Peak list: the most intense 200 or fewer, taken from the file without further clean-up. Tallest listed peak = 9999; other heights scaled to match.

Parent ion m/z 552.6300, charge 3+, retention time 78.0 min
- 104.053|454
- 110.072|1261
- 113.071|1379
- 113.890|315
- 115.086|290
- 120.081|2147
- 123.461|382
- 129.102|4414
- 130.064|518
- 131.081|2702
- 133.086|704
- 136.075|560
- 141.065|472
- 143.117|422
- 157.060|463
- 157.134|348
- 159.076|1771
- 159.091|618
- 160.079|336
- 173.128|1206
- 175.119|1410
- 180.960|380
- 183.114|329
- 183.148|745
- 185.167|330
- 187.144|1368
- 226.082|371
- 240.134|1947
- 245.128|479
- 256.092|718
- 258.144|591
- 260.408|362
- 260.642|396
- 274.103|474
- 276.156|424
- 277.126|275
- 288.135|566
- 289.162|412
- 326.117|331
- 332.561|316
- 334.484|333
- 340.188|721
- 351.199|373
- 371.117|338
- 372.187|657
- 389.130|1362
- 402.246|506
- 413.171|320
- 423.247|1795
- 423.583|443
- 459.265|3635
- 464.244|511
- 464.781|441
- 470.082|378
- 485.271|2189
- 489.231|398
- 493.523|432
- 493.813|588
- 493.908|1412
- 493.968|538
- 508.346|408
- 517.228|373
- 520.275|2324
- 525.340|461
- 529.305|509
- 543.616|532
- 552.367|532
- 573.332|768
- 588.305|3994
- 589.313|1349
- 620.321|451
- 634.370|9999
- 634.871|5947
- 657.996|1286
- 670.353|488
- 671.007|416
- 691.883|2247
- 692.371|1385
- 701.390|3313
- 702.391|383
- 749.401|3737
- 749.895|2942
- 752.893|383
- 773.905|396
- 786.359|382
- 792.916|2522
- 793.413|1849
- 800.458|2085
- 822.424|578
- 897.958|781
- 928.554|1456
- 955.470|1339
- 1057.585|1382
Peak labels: 131.081 -> a2; 141.065 -> b2-H2O; 159.076 -> b2; 160.079 -> b2 isotope; 175.119 -> y1; 240.134 -> internal-EK-H2O; 256.092 -> b3-H2O; 258.144 -> internal-EK; 274.103 -> b3; 289.162 -> y2; 340.188 -> internal-PIE; 351.199 -> y6++; 371.117 -> b4-H2O; 389.130 -> b4; 402.246 -> y3; 459.265 -> y4; 464.781 -> y8++; 529.305 -> y9++; 588.305 -> y5; 589.313 -> y5 isotope; 634.370 -> y11++; 634.871 -> y11++ isotope; 691.883 -> y12++; 701.390 -> y6; 702.391 -> y6 isotope; 749.401 -> y13++; 792.916 -> y14++; 793.413 -> y14++ isotope; 800.458 -> y7; 928.554 -> y8; 955.470 -> b9; 1057.585 -> y9
Suggested sequence: ASDDPIEKVIEGINR
Estimated confidence: 90%
PTMs: none | Calculated monoisotopic mass: 1654.8526 Da | Bonds covered: 13 of 14 | Protein: Suprabasin (SBSN, Q6UWP8) | Residues: 24-38 | Species: Homo sapiens | Precursor neutral mass: 1654.868 Da

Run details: Species: Homo sapiens. Sample conditions: clinical group: acute myeloid leukemia; method: Q Exactive LC-MS/MS. Peptides were fragmented with HCD.